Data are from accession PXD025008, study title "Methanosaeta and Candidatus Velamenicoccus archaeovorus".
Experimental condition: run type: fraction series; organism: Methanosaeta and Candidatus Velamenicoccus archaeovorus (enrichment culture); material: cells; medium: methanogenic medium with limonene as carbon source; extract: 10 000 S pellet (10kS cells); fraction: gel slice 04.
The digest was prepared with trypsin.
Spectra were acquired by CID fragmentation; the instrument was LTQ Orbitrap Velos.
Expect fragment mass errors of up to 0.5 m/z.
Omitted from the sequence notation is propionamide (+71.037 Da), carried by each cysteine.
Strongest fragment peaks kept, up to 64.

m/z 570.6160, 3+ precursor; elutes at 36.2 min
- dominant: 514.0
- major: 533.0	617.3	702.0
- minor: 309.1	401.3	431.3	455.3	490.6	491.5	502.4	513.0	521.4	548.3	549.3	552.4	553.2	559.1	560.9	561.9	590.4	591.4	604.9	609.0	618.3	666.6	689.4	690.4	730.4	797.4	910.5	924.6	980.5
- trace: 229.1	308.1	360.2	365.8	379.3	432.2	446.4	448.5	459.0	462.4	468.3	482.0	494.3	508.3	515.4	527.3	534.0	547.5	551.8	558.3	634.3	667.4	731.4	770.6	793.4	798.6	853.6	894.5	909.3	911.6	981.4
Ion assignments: 360.2 is y3 | 431.3 is y4 | 502.4 is y5 | 617.3 is y6 | 730.4 is y7 | 401.3 is y8(2+) | 609.0 is y11(2+) | 666.6 is y12(2+) | 702.0 is y13(2+) | 770.6 is y14(2+) | 514.0 is y14(3+) | 533.0 is y15(3+) | 379.3 is b4 | 494.3 is b5 | 909.3 is b8 | 455.3 is b8(2+) | 980.5 is b9 | 604.9 is b11(2+) | 513.0 is b15(3+) | 432.2 is y4 isotope | 618.3 is y6 isotope | 731.4 is y7 isotope | 981.4 is b9 isotope
Sequences that fit:
#1 IGHADWNDAIDAAGKR, probability 99%
Mass error: -1.1 ppm; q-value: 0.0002